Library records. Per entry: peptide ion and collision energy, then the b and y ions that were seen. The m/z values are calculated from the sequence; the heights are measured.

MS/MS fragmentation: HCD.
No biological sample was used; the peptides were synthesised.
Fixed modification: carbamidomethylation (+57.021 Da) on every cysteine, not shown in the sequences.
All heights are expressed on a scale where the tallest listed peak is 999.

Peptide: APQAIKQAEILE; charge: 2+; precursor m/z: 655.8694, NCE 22
<peaks>
peak 148.060 126 (y1)
peak 169.097 40 (b2)
peak 261.145 723 (y2)
peak 297.156 52 (b3)
peak 368.193 113 (b4)
peak 374.229 102 (y3)
peak 469.259 164 (b9²⁺)
peak 481.277 376 (b5)
peak 503.271 42 (y4)
peak 525.801 891 (b10²⁺)
peak 571.824 60 (y10²⁺)
peak 582.343 918 (b11²⁺)
peak 609.372 29 (b6)
peak 620.351 169 (y11²⁺)
peak 702.367 13 (y6)
peak 737.430 43 (b7)
peak 808.468 100 (b8)
peak 830.462 155 (y7)
peak 937.510 371 (b9)
peak 943.546 75 (y8)
peak 1014.583 101 (y9)
peak 1050.594 999 (b10)
peak 1142.642 78 (y10)
peak 1163.678 87 (b11)
</peaks>

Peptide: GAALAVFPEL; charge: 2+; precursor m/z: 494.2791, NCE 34
<peaks>
peak 129.066 184 (b2)
peak 132.102 555 (y1)
peak 200.103 449 (b3)
peak 261.145 64 (y2)
peak 313.187 99 (b4)
peak 358.197 999 (y3)
peak 384.224 247 (b5)
peak 483.293 175 (b6)
peak 505.266 388 (y4)
peak 630.361 59 (b7)
</peaks>

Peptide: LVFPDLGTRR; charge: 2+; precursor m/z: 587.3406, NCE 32
<peaks>
peak 175.119 543 (y1)
peak 213.160 577 (b2)
peak 301.690 759 (y5²⁺)
peak 359.204 58 (y6²⁺)
peak 360.228 100 (b3)
peak 407.730 775 (y7²⁺)
peak 481.264 999 (y8²⁺)
peak 530.799 187 (y9²⁺)
peak 572.308 138 (b5)
peak 602.373 455 (y5)
peak 814.453 370 (y7)
peak 961.521 108 (y8)
peak 999.562 91 (b9)
</peaks>

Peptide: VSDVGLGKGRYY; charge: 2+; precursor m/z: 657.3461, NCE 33
<peaks>
peak 182.081 17 (y1)
peak 187.108 169 (b2)
peak 302.135 469 (b3)
peak 345.145 26 (y2)
peak 372.195 45 (y6²⁺)
peak 401.203 31 (b4)
peak 428.737 63 (y7²⁺)
peak 457.248 273 (y8²⁺)
peak 458.225 70 (b5)
peak 485.277 37 (b10²⁺)
peak 501.246 21 (y3)
peak 506.782 361 (y9²⁺)
peak 558.267 260 (y4)
peak 564.296 155 (y10²⁺)
peak 566.809 31 (b11²⁺)
peak 571.309 16 (b6)
peak 607.812 384 (y11²⁺)
peak 628.330 9 (b7)
peak 686.362 143 (y5)
peak 743.383 808 (y6)
peak 856.468 241 (y7)
peak 913.489 999 (y8)
peak 969.548 13 (b10)
peak 1012.557 165 (y9)
peak 1127.584 164 (y10)
peak 1214.616 101 (y11)
</peaks>

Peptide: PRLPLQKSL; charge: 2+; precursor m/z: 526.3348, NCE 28
<peaks>
peak 132.102 28 (y1)
peak 219.134 207 (y2)
peak 232.653 14 (b4²⁺)
peak 254.161 95 (b2)
peak 289.195 27 (b5²⁺)
peak 347.229 199 (y3)
peak 353.224 99 (b6²⁺)
peak 367.245 88 (b3)
peak 417.271 310 (b7²⁺)
peak 460.787 684 (b8²⁺)
peak 464.298 16 (b4)
peak 475.287 38 (y4)
peak 577.382 337 (b5)
peak 685.424 52 (y6)
peak 705.441 999 (b6)
peak 798.508 32 (y7)
peak 833.536 311 (b7)
</peaks>

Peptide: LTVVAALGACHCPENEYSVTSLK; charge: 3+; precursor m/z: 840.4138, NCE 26
<peaks>
peak 147.113 20 (y1)
peak 215.139 115 (b2)
peak 314.207 96 (b3)
peak 347.229 21 (y3)
peak 413.276 26 (b4)
peak 448.277 16 (y4)
peak 484.313 20 (b5)
peak 555.350 69 (b6)
peak 634.377 25 (y6)
peak 782.359 62 (y13²⁺)
peak 797.440 29 (y7)
peak 862.374 89 (y14²⁺)
peak 897.893 108 (y15²⁺)
peak 926.404 748 (y16²⁺)
peak 982.946 368 (y17²⁺)
peak 1018.464 550 (y18²⁺)
peak 1040.526 26 (y9)
peak 1053.983 999 (y19²⁺)
peak 1103.517 648 (y20²⁺)
peak 1153.051 452 (y21²⁺)
peak 1203.575 110 (y22²⁺)
peak 1266.621 142 (y11)
peak 1426.652 66 (y12)
</peaks>

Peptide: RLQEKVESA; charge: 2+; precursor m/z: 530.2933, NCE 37
<peaks>
peak 177.087 541 (y2)
peak 270.192 103 (b2)
peak 328.198 92 (b5²⁺)
peak 377.732 404 (b6²⁺)
peak 398.251 333 (b3)
peak 442.253 329 (b7²⁺)
peak 527.294 806 (b4)
peak 655.389 999 (b5)
peak 754.457 400 (b6)
peak 883.500 267 (b7)
</peaks>

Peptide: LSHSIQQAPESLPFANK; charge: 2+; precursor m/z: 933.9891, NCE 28
<peaks>
peak 147.113 24 (y1)
peak 261.156 189 (y2)
peak 332.193 148 (y3)
peak 338.182 286 (b3)
peak 425.214 236 (b4)
peak 479.261 31 (y4)
peak 538.298 213 (b5)
peak 576.314 999 (y5)
peak 665.344 21 (y12²⁺)
peak 666.357 246 (b6)
peak 689.398 104 (y6)
peak 776.430 108 (y7)
peak 794.416 311 (b7)
peak 833.931 540 (y15²⁺)
peak 865.453 624 (b8)
peak 877.447 110 (y16²⁺)
peak 905.473 38 (y8)
peak 1002.525 908 (y9)
peak 1073.563 407 (y10)
peak 1091.548 103 (b10)
peak 1178.580 65 (b11)
peak 1201.621 212 (y11)
peak 1291.664 322 (b12)
peak 1329.680 315 (y12)
peak 1442.764 93 (y13)
peak 1529.796 167 (y14)
peak 1535.785 26 (b14)
peak 1606.822 28 (b15)
</peaks>

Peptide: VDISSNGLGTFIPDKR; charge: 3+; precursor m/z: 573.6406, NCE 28
<peaks>
peak 152.111 10 (y2²⁺)
peak 175.119 53 (y1)
peak 215.103 415 (b2)
peak 258.150 36 (y4²⁺)
peak 303.214 382 (y2)
peak 328.187 71 (b3)
peak 415.219 34 (b4)
peak 418.241 17 (y3)
peak 467.261 71 (y8²⁺)
peak 515.294 434 (y4)
peak 523.803 22 (y9²⁺)
peak 552.314 82 (y10²⁺)
peak 609.336 117 (y11²⁺)
peak 628.378 90 (y5)
peak 652.852 351 (y12²⁺)
peak 673.315 14 (b7)
peak 696.367 999 (y13²⁺)
peak 752.910 594 (y14²⁺)
peak 775.446 157 (y6)
peak 810.423 433 (y15²⁺)
peak 876.494 77 (y7)
peak 933.515 284 (y8)
peak 1046.599 30 (y9)
peak 1103.621 34 (y10)
peak 1217.664 14 (y11)
</peaks>

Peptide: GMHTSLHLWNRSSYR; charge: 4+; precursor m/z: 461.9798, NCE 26
<peaks>
peak 175.119 151 (y1)
peak 189.069 44 (b2)
peak 326.128 100 (b3)
peak 338.182 77 (y2)
peak 361.189 35 (y8³⁺)
peak 382.679 201 (b7²⁺)
peak 391.699 89 (y6²⁺)
peak 406.876 208 (y9³⁺)
peak 439.221 116 (b8²⁺)
peak 444.570 35 (y10³⁺)
peak 445.224 25 (b11³⁺)
peak 473.581 73 (y11³⁺)
peak 484.738 656 (y7²⁺)
peak 507.264 427 (y12³⁺)
peak 512.246 29 (y4)
peak 514.208 34 (b5)
peak 532.261 44 (b9²⁺)
peak 541.281 935 (y8²⁺)
peak 552.950 999 (y13³⁺)
peak 609.810 163 (y9²⁺)
peak 627.292 52 (b6)
peak 666.352 72 (y10²⁺)
peak 709.868 75 (y11²⁺)
peak 760.392 118 (y12²⁺)
peak 764.351 25 (b7)
peak 877.435 22 (b8)
</peaks>

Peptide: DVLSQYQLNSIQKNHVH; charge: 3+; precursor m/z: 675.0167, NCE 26
<peaks>
peak 156.077 369 (y1)
peak 215.103 632 (b2)
peak 255.145 45 (y2)
peak 328.187 154 (b3)
peak 415.219 62 (b4)
peak 481.762 38 (y8²⁺)
peak 506.247 20 (y4)
peak 543.277 23 (b5)
peak 595.325 61 (y10²⁺)
peak 634.342 29 (y5)
peak 659.355 119 (y11²⁺)
peak 740.886 370 (y12²⁺)
peak 762.401 57 (y6)
peak 804.916 210 (y13²⁺)
peak 848.432 999 (y14²⁺)
peak 904.974 614 (y15²⁺)
peak 934.487 25 (b16²⁺)
peak 962.517 57 (y8)
peak 1076.560 43 (y9)
peak 1189.644 41 (y10)
</peaks>

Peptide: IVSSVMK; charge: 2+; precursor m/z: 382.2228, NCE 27
<peaks>
peak 147.113 60 (y1)
peak 213.160 152 (b2)
peak 278.153 230 (y2)
peak 300.192 3 (b3)
peak 325.681 5 (y6²⁺)
peak 377.222 56 (y3)
peak 387.224 2 (b4)
peak 464.254 54 (y4)
peak 551.286 999 (y5)
peak 650.354 448 (y6)
</peaks>

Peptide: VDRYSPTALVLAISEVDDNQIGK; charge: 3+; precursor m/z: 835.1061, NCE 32
<peaks>
peak 147.113 164 (y1)
peak 204.134 446 (y2)
peak 317.218 187 (y3)
peak 445.277 71 (y4)
peak 445.722 349 (b8²⁺)
peak 502.264 959 (b9²⁺)
peak 551.798 999 (b10²⁺)
peak 559.320 215 (y5)
peak 608.340 303 (b11²⁺)
peak 621.299 94 (b5)
peak 643.859 150 (b12²⁺)
peak 674.347 148 (y6)
peak 789.374 390 (y7)
peak 819.400 98 (b7)
peak 888.442 407 (y8)
peak 890.437 561 (b8)
peak 1003.521 807 (b9)
peak 1017.485 261 (y9)
peak 1102.589 616 (b10)
peak 1104.517 654 (y10)
peak 1215.673 145 (b11)
peak 1217.601 315 (y11)
peak 1286.710 293 (b12)
peak 1288.638 228 (y12)
peak 1399.794 90 (b13)
peak 1401.722 114 (y13)
</peaks>